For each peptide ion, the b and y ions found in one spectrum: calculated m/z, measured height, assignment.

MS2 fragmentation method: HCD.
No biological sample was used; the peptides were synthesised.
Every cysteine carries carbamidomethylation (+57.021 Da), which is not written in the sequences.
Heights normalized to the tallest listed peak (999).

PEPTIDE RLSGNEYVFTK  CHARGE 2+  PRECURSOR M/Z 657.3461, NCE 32
147.113	430	y1
248.160	789	y2
270.192	10	b2
329.169	80	b6++
357.224	10	b3
395.229	559	y3
410.701	130	b7++
460.235	120	b8++
494.297	100	y4
528.289	40	b5
533.769	20	b9++
584.293	70	b10++
820.395	649	b7
919.463	999	b8
1044.500	20	y9
1066.532	619	b9
1157.584	30	y10
1167.579	220	b10

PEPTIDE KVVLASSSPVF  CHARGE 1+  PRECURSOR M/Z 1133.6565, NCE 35
166.086	30	y1
228.171	150	b2
265.155	80	y2
327.239	500	b3
362.207	999	y3
440.323	410	b4
449.239	210	y4
511.360	759	b5
598.392	400	b6
685.424	320	b7
694.341	50	y7
772.456	500	b8
869.509	60	b9
968.578	70	b10

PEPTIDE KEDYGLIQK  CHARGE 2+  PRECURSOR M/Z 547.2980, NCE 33
147.113	524	y1
258.145	999	b2
275.171	476	y2
373.172	222	b3
388.255	365	y3
501.340	79	y4
536.235	79	b4
558.361	254	y5
593.257	159	b5
706.341	935	b6
721.424	428	y6
819.425	682	b7
836.451	777	y7
947.483	222	b8
965.494	777	y8

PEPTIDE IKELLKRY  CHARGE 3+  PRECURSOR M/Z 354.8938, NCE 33
182.081	30	y1
233.642	10	y3++
242.186	70	b2
290.184	70	y4++
338.182	230	y2
346.726	80	y5++
371.229	120	b3
411.248	80	y6++
466.277	589	y3
475.295	559	y7++
484.313	30	b4
579.361	679	y4
692.445	989	y5
821.488	999	y6

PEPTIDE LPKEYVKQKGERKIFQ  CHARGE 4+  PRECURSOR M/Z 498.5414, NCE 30
147.076	400	y1
211.144	70	b2
294.145	110	y2
339.239	10	b3
346.216	20	y5++
421.251	20	y10+++
439.248	30	y7++
454.273	20	y11+++
468.282	20	b4
486.281	10	b12+++
503.296	60	y8++
508.628	40	y12+++
528.979	30	b13+++
535.324	20	y4
551.642	70	y13+++
567.325	110	y9++
594.340	330	y14+++
615.696	60	b15+++
626.691	999	y15+++
631.372	190	y10++
680.907	100	y11++
730.413	30	b6
762.438	200	y12++
792.965	40	b13++
826.960	420	y13++
877.489	80	y7
891.007	120	y14++
1005.584	50	y8

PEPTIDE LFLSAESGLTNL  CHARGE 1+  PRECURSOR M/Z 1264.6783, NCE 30
246.145	160	y2
261.160	999	b2
347.193	310	y3
374.244	290	b3
460.277	100	y4
461.276	290	b4
532.313	210	b5
604.330	190	y6
661.356	340	b6
748.388	210	b7
805.409	809	b8
918.493	260	b9
1019.541	170	b10